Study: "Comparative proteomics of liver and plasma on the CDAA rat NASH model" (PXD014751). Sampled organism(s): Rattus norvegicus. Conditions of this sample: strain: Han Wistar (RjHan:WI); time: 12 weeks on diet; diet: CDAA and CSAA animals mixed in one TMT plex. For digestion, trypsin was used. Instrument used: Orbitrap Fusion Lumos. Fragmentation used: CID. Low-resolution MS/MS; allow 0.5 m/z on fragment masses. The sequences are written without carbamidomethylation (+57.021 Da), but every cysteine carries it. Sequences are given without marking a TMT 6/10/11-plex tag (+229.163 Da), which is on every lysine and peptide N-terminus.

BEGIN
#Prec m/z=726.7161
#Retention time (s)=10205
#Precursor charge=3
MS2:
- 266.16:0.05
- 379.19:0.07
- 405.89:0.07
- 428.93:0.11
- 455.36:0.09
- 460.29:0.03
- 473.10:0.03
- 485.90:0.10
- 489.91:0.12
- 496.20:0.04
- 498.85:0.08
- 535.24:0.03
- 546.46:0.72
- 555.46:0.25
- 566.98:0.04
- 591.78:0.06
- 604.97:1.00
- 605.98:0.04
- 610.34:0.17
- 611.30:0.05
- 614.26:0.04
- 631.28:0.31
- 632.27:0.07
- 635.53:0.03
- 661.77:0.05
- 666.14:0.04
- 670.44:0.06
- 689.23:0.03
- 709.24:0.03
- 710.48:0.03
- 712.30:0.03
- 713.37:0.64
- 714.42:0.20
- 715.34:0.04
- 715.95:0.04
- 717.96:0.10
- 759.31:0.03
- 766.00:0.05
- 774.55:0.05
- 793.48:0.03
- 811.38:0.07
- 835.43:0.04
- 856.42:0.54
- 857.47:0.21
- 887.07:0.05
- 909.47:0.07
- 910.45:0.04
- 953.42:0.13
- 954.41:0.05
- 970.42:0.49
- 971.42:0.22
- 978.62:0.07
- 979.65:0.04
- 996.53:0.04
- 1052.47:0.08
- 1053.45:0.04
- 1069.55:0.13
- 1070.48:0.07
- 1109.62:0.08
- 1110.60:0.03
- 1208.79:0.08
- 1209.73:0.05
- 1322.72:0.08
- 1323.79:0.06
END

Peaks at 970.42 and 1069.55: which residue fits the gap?
Taking the difference yields 99.13, in agreement with valine (V), residue mass 99.07.

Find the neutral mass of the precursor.
(m/z − 1.00728) × 3 = 2177.126 Da.

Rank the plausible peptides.
TEPGVPVSLVNPQPSSGHF
Probability: 99%

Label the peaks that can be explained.
b(10)++ at 604.97 | b(9)-H2O++ at 546.46 | b(5) at 713.37 | y(8) at 856.42 | y(9) at 970.42 | y(6) at 631.28 | b(9)++ at 555.46 | y(9) M+1 at 971.42 | y(8) M+1 at 857.47 | b(5) M+1 at 714.42 | y(10) at 1069.55 | y(9)-NH3 at 953.42 | y(8)++ at 428.93 | y(9)++ at 485.90 | b(7)++ at 455.36 | b(9) at 1109.62 | b(11) at 1322.72 | y(10)-NH3 at 1052.47 | b(10) at 1208.79 | y(10) M+1 at 1070.48 | b(7) at 909.47 | y(6) M+1 at 632.27 | b(8)-H2O at 978.62 | y(16)++ at 811.38 | b(11) M+1 at 1323.79 | y(11)++ at 591.78 | b(10) M+1 at 1209.73 | y(9)-NH3 M+1 at 954.41 | y(10)-NH3 M+1 at 1053.45 | b(8) at 996.53 | b(7) M+1 at 910.45 | b(4) at 614.26 | b(8)-H2O M+1 at 979.65 | y(12)++ at 635.53 | b(12)++ at 710.48 | b(2) at 460.29 | b(9) M+1 at 1110.60 | y(10)++ at 535.24 | y(7) at 759.31

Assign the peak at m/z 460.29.
At m/z 460.29: b(2), corresponding to the first 2 residues (TE), charge 1+.